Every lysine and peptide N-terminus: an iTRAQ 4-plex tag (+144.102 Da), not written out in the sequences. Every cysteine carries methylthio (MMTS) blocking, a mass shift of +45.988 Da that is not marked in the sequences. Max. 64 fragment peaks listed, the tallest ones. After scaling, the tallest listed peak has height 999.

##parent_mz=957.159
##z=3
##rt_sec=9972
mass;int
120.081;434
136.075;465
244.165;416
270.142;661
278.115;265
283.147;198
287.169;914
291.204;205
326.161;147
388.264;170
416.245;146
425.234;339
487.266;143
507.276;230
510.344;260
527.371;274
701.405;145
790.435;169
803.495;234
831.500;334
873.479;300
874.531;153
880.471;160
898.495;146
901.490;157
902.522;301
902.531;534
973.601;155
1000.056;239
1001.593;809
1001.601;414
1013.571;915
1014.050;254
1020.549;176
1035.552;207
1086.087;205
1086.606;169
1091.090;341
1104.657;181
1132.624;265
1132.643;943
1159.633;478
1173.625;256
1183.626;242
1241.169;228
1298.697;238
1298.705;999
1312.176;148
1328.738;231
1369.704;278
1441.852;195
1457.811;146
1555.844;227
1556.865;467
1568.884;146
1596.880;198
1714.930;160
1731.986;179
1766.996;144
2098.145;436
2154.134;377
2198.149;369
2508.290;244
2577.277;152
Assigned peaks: [(527.371, "b3 +LLR"), (1013.571, "b7"), (1298.705, "b10 +LGD"), (1596.880, "b13 +AAR"), (880.471, "b14++ +Y"), (1014.050, "b17++ +PGL"), (2098.145, "b18 +A"), (1173.625, "b20++ +TF"), (1312.176, "b22++ +YN"), (510.344, "b3-NH3"), (790.435, "b13-NH3++"), (1091.090, "b19-H2O++"), (1568.884, "a13"), (120.081, "imm F"), (136.075, "imm Y")]
Proposed peptide: LLRIEEDLGDAARYPGLATFYNLD
Match probability: 0.90
Modified residues: only the fixed ones
Chemical formula: C127[13C]3H201N32[15N]O40
Theoretical neutral mass: 2868.4780 Da
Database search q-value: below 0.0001
From protein: Enolase (eno, B5EPM7)
Measured neutral mass: 2868.455 Da

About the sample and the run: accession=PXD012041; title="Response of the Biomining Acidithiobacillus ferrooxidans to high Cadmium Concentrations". The biological material was derived from Acidithiobacillus ferrooxidans ATCC 53993. Proteolysis: trypsin. Data were collected on TripleTOF 5600.